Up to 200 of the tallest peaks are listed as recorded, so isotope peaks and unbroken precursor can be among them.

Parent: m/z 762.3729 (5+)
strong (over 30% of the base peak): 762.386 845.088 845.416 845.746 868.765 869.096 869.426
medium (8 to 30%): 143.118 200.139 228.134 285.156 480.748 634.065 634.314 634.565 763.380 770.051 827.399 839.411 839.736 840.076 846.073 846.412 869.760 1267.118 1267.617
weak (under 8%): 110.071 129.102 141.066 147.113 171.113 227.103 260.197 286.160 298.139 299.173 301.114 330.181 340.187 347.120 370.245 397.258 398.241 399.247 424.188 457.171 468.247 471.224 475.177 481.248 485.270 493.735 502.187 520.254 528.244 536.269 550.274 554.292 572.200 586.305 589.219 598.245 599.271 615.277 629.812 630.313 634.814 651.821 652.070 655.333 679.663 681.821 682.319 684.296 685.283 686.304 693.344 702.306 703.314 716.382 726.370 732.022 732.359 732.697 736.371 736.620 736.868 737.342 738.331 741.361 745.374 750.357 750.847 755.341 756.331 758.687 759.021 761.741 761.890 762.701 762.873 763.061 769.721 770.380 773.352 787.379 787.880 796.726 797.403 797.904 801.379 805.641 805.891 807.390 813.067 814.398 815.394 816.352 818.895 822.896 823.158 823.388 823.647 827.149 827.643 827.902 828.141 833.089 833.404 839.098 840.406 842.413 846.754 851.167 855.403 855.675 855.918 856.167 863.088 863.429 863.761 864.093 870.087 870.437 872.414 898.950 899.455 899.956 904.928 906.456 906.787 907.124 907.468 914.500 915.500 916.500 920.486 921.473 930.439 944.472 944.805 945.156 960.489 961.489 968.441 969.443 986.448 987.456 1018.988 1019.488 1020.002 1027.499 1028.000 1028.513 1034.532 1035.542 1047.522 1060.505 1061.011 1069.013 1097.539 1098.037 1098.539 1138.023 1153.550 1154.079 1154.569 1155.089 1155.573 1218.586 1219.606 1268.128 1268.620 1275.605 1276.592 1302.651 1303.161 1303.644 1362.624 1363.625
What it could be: not identified
Precursor neutral mass: 3806.828 Da

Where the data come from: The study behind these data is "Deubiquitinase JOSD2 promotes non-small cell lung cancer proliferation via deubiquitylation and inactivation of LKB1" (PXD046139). The sample is from Homo sapiens. Experimental condition: material: cell lysate affinity pull-down. Proteins were proteolysed with trypsin. How were the spectra acquired? On Q Exactive Plus, using HCD.